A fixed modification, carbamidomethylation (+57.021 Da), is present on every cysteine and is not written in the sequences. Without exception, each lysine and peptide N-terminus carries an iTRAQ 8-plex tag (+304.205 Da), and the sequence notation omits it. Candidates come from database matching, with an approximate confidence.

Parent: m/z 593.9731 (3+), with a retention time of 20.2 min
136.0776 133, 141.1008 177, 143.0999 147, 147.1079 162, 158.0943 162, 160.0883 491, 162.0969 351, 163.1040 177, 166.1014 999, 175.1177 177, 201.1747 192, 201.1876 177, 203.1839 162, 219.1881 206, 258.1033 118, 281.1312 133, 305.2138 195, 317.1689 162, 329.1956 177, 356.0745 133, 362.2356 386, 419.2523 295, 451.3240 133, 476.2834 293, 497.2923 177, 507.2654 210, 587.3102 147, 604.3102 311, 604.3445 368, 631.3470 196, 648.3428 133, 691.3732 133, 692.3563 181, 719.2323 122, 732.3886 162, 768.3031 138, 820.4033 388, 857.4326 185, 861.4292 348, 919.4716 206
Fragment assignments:
ion	m/z
y1+ +R	175.1177
y4+ +FQG	507.2654
y5+ +P	604.3102
y7+ +ES	820.4033
y8+ +V	919.4716
b1+ +N	419.2523
b2+ +G	476.2834
b3+ +Q	604.3445
b4+ +Q	732.3886
b5+ +E	861.4292
y1-NH3+	158.0943
b3-NH3+	587.3102
Candidate: NGQQEVESPFQGR
Chance of being right: 99%
Also possible: none found
Theoretical neutral mass: 1778.8854 Da
Error: +6.8 ppm
Share of listed intensity explained: 34%
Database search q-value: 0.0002
Protein match: Ig-like domain-containing protein (SCN3B, A0ABI7ZJK3)
Location: 159-171
Neutral mass: 1778.897 Da
Residues whose order the peaks leave open: E7-S8, F10-G12

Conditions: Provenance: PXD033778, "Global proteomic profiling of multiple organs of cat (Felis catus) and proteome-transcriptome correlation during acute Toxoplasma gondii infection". Biological source: Felis catus. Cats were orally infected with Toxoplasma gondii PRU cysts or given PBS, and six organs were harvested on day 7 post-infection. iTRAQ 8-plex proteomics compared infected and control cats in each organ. Sample details: time: 7 days post-infection. Proteolysis was carried out with trypsin. Note that the instrument was TripleTOF 5600.